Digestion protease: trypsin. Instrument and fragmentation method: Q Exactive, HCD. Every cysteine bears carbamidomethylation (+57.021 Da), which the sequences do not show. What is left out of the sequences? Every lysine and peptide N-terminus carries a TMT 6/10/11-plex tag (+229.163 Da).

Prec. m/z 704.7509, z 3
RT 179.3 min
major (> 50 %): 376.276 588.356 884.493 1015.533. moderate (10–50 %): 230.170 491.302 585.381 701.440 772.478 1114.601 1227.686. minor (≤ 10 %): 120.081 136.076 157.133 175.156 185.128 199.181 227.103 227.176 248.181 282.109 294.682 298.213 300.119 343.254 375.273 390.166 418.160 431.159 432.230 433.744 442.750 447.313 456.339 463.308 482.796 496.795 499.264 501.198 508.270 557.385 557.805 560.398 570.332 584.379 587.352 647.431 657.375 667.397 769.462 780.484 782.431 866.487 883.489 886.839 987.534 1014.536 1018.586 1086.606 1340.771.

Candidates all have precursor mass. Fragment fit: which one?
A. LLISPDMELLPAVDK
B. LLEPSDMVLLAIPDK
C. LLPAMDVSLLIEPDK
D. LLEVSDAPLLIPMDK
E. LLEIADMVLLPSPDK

Candidate B, LLEPSDMVLLAIPDK. Count of matched b and y ions: 4 for A, 15 for B, 6 for C, 5 for D and 7 for E.

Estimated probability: 99%
Identified fragments: int. LA-28 at 157.133, int. LA at 185.128, int. LL-28 at 199.181, int. EP at 227.103, int. LL at 227.176, tag ion at 230.170, int. PSD-18 at 282.109, y3^2+ at 294.682, int. LLA at 298.213, int. PSD at 300.119, b1 at 343.254, y1 at 376.276, int. PSDM at 431.159, b2 at 456.339, y2 at 491.302, a3 at 557.385, b3 at 585.381, y3 at 588.356, y4 at 701.440, b5 at 769.462, y5 at 772.478, b6-18 at 866.487, b6 at 884.493, a7 at 987.534, b7 at 1015.533, a8 at 1086.606, b8 at 1114.601, b9 at 1227.686, b10 at 1340.771